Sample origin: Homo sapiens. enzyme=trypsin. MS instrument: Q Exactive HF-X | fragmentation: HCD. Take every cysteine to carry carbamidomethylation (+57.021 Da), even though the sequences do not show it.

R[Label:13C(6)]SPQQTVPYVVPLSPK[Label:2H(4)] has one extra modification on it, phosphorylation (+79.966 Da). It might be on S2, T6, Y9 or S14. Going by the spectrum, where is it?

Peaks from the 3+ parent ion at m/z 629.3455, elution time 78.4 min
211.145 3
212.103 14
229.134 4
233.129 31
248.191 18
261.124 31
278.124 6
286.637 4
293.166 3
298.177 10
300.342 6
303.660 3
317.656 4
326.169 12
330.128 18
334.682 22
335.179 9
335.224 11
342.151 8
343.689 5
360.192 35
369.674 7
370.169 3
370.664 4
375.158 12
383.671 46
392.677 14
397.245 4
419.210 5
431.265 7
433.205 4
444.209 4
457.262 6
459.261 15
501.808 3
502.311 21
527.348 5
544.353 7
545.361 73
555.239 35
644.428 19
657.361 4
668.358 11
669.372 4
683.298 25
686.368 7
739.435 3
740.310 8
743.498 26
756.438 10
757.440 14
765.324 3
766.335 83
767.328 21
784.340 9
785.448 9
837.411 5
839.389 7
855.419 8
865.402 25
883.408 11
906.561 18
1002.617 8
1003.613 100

The peptide is R[Label:13C(6)]S[Phospho]PQQTVPYVVPLSPK[Label:2H(4)], with the modification on S2. Take b2 at 330.128, b4 at 555.239 and b5 at 683.298: this evidence fits S2 and not T6. Modification at S2 explains b4 at 555.239, b5 at 683.298 and y9 at 1003.613; modification at Y9 does not. The observation of y5 at 545.361, b4 at 555.239 and y9 at 1003.613 is consistent with S2 and inconsistent with S14.

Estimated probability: 99%
Fragment assignments: 211.145 = internal-PL | 229.134 = b4-H3PO4(2+) | 233.129 = internal-PY-CO | 248.191 = y2 | 261.124 = internal-PY | 278.124 = b4(2+) | 293.166 = b5-H3PO4(2+) | 298.177 = internal-TVP | 330.128 = b2 | 335.224 = y3 | 342.151 = b5(2+) | 343.689 = b6-H3PO4(2+) | 360.192 = internal-VPY | 383.671 = b6-H2O(2+) | 392.677 = b6(2+) | 397.245 = internal-VPLS | 433.205 = b7-H2O(2+) | 457.262 = b4-H3PO4 | 459.261 = internal-VPYV | 502.311 = y9(2+) | 527.348 = y5-H2O | 545.361 = y5 | 555.239 = b4 | 644.428 = y6 | 683.298 = b5 | 686.368 = b6-H3PO4 | 743.498 = y7 | 766.335 = b6-H2O | 784.340 = b6 | 855.419 = a7 | 865.402 = b7-H2O | 883.408 = b7 | 906.561 = y8 | 1003.613 = y9